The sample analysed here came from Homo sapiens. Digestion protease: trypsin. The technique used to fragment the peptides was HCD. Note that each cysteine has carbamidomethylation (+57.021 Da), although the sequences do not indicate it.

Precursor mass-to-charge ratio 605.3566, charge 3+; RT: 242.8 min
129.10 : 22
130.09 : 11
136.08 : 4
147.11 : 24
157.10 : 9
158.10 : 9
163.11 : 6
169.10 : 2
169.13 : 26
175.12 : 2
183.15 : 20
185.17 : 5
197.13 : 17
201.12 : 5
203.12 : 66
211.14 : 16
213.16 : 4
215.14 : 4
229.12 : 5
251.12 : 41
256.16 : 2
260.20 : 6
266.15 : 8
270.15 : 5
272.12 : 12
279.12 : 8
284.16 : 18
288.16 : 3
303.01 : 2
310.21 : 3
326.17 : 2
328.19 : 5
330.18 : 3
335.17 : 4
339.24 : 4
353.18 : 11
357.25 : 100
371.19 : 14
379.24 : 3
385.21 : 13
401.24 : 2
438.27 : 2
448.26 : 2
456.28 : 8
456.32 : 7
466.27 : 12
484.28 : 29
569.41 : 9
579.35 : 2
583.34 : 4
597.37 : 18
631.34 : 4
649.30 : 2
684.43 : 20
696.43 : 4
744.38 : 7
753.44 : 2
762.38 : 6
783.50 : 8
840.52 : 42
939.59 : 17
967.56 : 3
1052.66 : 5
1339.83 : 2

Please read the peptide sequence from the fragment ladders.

From precursor m/z 605.3566 and charge 3+, the neutral mass comes to 1813.048 Da.

Take water plus a proton (19.018) as the start and read the y series from the C-terminus:
y1 147.11: +128.09 = K
y2 260.20: +113.09 = L/I
y3 357.25: +97.05 = P
y4 456.32: +99.07 = V
y5 569.41: +113.09 = L/I
y6 684.43: +115.02 = D
y7 783.50: +99.07 = V
y8 840.52: +57.02 = G
y9 939.59: +99.07 = V
y10 1052.66: +113.07 = L/I
What remains between the final y ion and the whole peptide (MH+)? 761.40 = a gap, not read here

We read the b series from the N-terminus, starting from a proton (1.007):
b2 279.12: +278.11 = a gap consistent with F + M
b? 649.30: +370.18 = a gap, not read here
b? 762.38: +113.08 = L/I

What the steps support is [gap 278.11][gap 370.18]LLVGVDLVPLK; they leave the rest open. Mass does not tell L from I, so L stands for either.

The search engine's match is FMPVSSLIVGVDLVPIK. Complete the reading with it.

278.11 = FM (calculated 278.109)
370.18 = PVSS (calculated 370.185)
Peptide mass: 1813.042 Da (calculated).

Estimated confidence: 99%
Assigned peaks: 147.11 = y1+ | 260.20 = y2+ | 357.25 = y3+ | 456.32 = y4+ | 569.41 = y5+ | 684.43 = y6+ | 783.50 = y7+ | 840.52 = y8+ | 939.59 = y9+ | 1052.66 = y10+ | 1339.83 = y13+ | 279.12 = b2+ | 649.30 = b6+ | 762.38 = b7+ | 129.10 = y1-H2O+ | 130.09 = y1-NH3+ | 339.24 = y3-H2O+ | 744.38 = b7-H2O+ | 251.12 = a2+ | 157.10 = internal VG | 169.13 = internal PV-CO | 183.15 = internal PI-CO | 185.17 = internal IV-CO | 197.13 = internal PV | 201.12 = internal SL | 211.14 = internal PI | 213.16 = internal IV | 229.12 = internal DL | 256.16 = internal VGV | 266.15 = internal PVS-H2O | 270.15 = internal SSL-H2O | 272.12 = internal GVD | 284.16 = internal PVS | 288.16 = internal SSL | 310.21 = internal LVP | 328.19 = internal VDL | 371.19 = internal PVSS | 385.21 = internal GVDL | 401.24 = internal SSLI | 484.28 = internal PVSSL | 597.37 = internal PVSSLI